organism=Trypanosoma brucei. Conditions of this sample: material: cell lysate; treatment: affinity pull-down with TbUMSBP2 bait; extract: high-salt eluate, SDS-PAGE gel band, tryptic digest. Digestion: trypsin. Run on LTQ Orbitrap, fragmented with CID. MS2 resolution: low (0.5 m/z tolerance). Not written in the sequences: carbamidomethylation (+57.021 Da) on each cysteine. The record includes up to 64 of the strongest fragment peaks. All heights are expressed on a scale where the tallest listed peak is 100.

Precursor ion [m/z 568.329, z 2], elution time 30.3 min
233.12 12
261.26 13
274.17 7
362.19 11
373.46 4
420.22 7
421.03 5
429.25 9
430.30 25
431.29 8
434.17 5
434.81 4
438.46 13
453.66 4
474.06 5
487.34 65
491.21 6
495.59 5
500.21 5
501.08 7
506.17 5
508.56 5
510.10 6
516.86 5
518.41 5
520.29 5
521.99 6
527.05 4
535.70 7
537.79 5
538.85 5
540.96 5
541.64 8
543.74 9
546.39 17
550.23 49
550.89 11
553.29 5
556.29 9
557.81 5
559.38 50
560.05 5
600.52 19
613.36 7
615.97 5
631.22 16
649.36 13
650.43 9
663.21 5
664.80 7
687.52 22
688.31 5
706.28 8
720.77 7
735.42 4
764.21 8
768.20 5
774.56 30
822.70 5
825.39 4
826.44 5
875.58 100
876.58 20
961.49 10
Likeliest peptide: FITSSLGGVVR
Posterior probability: 99%
Other candidates: none
Mods: none
Formula: C51H86N14O15
Bonds covered: 9 of 10
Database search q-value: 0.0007
Source protein: Cleavage stimulation factor 50 kDa subunit (Tb10.61.0570, Q387U0)
Location: 143-153
Species: Trypanosoma brucei
Residues the ladder does not order: F1-I2
What each peak is: 875.58: y9, 487.34: y5, 559.38: p-H2O++, 774.56: y8, 430.30: y4, 687.52: y7, 876.58: y9 iso1, 600.52: y6, 649.36: b6, 438.46: y9++, 261.26: b2, 233.12: a2, 362.19: b3, 961.49: b10, 706.28: b7, 274.17: y2, 518.41: b5-H2O, 373.46: y3